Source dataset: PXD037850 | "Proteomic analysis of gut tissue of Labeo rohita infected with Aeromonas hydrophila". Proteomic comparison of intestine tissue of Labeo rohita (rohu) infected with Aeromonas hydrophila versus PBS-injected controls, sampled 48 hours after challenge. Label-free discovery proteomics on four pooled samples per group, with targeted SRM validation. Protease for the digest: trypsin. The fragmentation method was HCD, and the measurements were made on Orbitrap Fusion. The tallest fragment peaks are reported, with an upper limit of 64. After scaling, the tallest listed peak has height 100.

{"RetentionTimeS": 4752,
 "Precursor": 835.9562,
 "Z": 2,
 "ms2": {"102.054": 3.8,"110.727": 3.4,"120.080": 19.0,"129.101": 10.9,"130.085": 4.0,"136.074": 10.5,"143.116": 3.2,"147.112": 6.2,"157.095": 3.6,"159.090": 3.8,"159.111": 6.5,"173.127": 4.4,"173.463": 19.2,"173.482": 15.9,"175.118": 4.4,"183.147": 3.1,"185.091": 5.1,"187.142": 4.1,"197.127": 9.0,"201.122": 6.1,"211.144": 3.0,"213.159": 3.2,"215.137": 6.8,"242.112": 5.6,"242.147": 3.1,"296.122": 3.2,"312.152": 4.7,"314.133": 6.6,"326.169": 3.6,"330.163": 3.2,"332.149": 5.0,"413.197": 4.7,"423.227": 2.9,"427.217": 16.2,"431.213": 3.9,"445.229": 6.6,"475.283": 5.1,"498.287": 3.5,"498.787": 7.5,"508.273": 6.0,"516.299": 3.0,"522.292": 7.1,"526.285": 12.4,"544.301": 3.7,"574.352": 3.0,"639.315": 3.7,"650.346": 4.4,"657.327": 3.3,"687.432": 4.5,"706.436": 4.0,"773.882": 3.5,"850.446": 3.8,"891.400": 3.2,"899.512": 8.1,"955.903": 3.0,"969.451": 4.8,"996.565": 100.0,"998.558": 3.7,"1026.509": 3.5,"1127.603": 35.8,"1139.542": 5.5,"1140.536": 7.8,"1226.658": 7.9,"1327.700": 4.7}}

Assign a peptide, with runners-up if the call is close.
LTETVMPPDLVQSLK
Certainty: 99%

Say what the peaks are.
147.112 (y1), 475.283 (y4), 574.352 (y5), 687.432 (y6), 899.512 (y8), 996.565 (y9), 498.787 (y9++), 1127.603 (y10), 215.137 (b2), 445.229 (b4), 129.101 (y1-H2O), 130.085 (y1-NH3), 197.127 (b2-H2O), 326.169 (b3-H2O), 427.217 (b4-H2O), 526.285 (b5-H2O), 657.327 (b6-H2O), 187.142 (a2), 173.127 (int(TV-CO)), 201.122 (int(TV)), 213.159 (int(LV)), 312.152 (int(ETV-H2O)), 330.163 (int(ETV)), 431.213 (int(TETV)), 650.346 (int(PPDLVQ)), 102.054 (imm(E))